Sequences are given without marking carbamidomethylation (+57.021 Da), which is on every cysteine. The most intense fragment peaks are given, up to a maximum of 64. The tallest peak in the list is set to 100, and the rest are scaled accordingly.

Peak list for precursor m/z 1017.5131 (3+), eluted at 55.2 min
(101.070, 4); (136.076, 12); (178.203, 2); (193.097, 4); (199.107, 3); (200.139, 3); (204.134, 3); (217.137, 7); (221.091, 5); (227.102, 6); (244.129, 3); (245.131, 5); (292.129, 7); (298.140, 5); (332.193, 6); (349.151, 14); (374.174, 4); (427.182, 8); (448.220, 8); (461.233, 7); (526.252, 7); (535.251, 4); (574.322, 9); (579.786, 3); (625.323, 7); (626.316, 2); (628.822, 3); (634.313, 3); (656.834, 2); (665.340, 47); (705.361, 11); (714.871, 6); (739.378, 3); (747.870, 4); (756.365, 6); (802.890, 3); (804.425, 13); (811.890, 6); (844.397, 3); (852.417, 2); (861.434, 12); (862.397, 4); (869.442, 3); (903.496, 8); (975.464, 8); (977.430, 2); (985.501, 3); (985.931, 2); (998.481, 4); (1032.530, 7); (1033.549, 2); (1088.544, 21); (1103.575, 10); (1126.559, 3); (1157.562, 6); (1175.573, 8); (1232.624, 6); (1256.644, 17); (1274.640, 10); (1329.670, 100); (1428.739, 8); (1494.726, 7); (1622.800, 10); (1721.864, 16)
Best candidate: MLETYSHLLSVGYQVPEAEVVMLEQGK - 99%
Chemical formula: C136H216N32O43S2
Theoretical neutral mass: 3049.5140 Da
Error: +1.1 ppm
Matched intensity: 89%
Neutral mass: 3049.517 Da
Residues whose order the peaks leave open: M1-L2, T4-L8, G12-Y13, G26-K27
Annotated peaks:
(101.070, 4) imm. Q; (136.076, 12) imm. Y; (178.203, 2) unassigned; (193.097, 4) GY-CO internal; (199.107, 3) PE-CO internal; (200.139, 3) unassigned; (204.134, 3) y2; (217.137, 7) a2; (221.091, 5) GY internal; (227.102, 6) PE internal; (244.129, 3) SVG internal; (245.131, 5) b2; (292.129, 7) YQ internal; (298.140, 5) PEA internal; (332.193, 6) y3; (349.151, 14) GYQ internal; (374.174, 4) b3; (427.182, 8) PEAE internal; (448.220, 8) VGYQ internal; (461.233, 7) y4; (526.252, 7) PEAEV internal; (535.251, 4) unassigned; (574.322, 9) y5; (579.786, 3) unassigned; (625.323, 7) unassigned; (626.316, 2) unassigned; (628.822, 3) b11-H2O++; (634.313, 3) unassigned; (656.834, 2) y12-NH3++; (665.340, 47) y12++; (705.361, 11) y6; (714.871, 6) y13++; (739.378, 3) unassigned; (747.870, 4) b13++; (756.365, 6) unassigned; (802.890, 3) b14-H2O++; (804.425, 13) y7; (811.890, 6) b14++; (844.397, 3) unassigned; (852.417, 2) b15-H2O++; (861.434, 12) b15++; (862.397, 4) unassigned; (869.442, 3) unassigned; (903.496, 8) y8; (975.464, 8) b8; (977.430, 2) unassigned; (985.501, 3) unassigned; (985.931, 2) unassigned; (998.481, 4) unassigned; (1032.530, 7) y9; (1033.549, 2) unassigned; (1088.544, 21) b9; (1103.575, 10) y10; (1126.559, 3) unassigned; (1157.562, 6) b10-H2O; (1175.573, 8) b10; (1232.624, 6) y11; (1256.644, 17) b11-H2O; (1274.640, 10) b11; (1329.670, 100) y12; (1428.739, 8) y13; (1494.726, 7) b13; (1622.800, 10) b14; (1721.864, 16) b15

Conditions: Sample details: run type: standard. Which fragmentation method? HCD. Sample: chemically synthesised peptides.